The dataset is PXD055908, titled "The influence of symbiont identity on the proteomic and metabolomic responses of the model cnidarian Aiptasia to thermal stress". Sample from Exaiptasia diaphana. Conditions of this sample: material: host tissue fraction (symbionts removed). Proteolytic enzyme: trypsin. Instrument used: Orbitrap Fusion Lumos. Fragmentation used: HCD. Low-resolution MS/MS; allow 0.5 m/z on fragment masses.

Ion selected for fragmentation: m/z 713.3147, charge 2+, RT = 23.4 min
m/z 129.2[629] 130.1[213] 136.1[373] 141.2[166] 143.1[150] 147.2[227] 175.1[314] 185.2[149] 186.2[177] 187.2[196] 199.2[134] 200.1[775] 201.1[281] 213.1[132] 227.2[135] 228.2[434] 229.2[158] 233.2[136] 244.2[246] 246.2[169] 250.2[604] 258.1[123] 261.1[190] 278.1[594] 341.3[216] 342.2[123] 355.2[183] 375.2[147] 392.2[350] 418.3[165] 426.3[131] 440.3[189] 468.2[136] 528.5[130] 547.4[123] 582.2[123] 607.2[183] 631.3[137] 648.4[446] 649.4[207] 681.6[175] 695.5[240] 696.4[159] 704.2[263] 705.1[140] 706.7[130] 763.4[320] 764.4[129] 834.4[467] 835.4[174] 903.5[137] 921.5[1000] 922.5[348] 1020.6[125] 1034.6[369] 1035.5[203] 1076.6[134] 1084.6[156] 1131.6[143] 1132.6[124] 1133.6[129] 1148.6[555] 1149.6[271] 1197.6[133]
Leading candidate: NYNLSADTENER, probability 0.99
Modifications: none; Monoisotopic mass: 1424.6168 Da; Precursor mass error: -1.4 ppm; Bond coverage: 9 of 11; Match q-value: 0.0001; Source protein: Arf-GAP with dual PH domain-containing protein 1-like (A0A913Y9P8); Location: 334-345; Taxon: Exaiptasia diaphana; Neutral mass: 1424.615 Da
Matched peaks: imm(Y) 136.1, y1 175.1, a2 250.2, b2-NH3 261.1, b2 278.1, b3-NH3 375.2, b3 392.2, y3 418.3, y4 547.4, y5-NH3 631.3, y5 648.4, y5 isotope 649.4, y6 763.4, y6 isotope 764.4, y7 834.4, y7 isotope 835.4, y8 921.5, y8 isotope 922.5, y9 1034.6, y9 isotope 1035.5, y10-NH3 1131.6, y10-NH3 isotope 1132.6, y10 1148.6, y10 isotope 1149.6